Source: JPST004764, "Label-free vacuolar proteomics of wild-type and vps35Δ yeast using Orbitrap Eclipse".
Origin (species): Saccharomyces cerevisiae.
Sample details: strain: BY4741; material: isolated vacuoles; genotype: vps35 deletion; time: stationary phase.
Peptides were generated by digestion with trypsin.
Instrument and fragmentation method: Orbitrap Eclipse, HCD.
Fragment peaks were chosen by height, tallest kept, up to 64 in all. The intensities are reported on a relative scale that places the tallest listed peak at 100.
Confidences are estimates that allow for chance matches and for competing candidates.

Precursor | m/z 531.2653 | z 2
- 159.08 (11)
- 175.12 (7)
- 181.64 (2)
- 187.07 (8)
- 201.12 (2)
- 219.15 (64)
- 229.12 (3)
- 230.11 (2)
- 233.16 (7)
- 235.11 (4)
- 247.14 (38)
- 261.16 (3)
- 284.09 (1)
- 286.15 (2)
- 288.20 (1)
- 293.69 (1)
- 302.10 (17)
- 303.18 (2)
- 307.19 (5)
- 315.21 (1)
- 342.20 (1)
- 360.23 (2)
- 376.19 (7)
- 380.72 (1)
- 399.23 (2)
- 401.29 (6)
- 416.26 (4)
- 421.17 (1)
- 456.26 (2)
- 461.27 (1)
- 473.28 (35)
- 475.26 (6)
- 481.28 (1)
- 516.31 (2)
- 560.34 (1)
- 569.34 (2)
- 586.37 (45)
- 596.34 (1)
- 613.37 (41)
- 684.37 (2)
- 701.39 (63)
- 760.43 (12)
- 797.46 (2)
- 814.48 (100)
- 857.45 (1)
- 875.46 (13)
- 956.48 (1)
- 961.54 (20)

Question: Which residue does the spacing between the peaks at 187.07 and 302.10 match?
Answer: Observed 115.03, residue mass 115.03, matched to aspartate (D).

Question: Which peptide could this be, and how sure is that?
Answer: DADFPDLIR [0.99]

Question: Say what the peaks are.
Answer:
| m/z | ion |
|---|---|
| 175.12 | y1 |
| 288.20 | y2 |
| 401.29 | y3 |
| 516.31 | y4 |
| 613.37 | y5 |
| 307.19 | y5^2 |
| 760.43 | y6 |
| 380.72 | y6^2 |
| 875.46 | y7 |
| 187.07 | b2 |
| 302.10 | b3 |
| 596.34 | y5-NH3 |
| 857.45 | y7-H2O |
| 284.09 | b3-H2O |
| 159.08 | a2 |
| 342.20 | internal-DLI |

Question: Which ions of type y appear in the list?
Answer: y1, y2, y3, y4, y5, y6 and y7.

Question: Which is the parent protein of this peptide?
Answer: Chromatin structure-remodeling complex subunit RSC2 (RSC2, Q06488), residues 214 to 222.

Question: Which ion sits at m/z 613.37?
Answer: The peak at m/z 613.37 comes from y5, that is, the last 5 residues (PDLIR), charge 1+.

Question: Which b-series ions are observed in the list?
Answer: b2 and b3.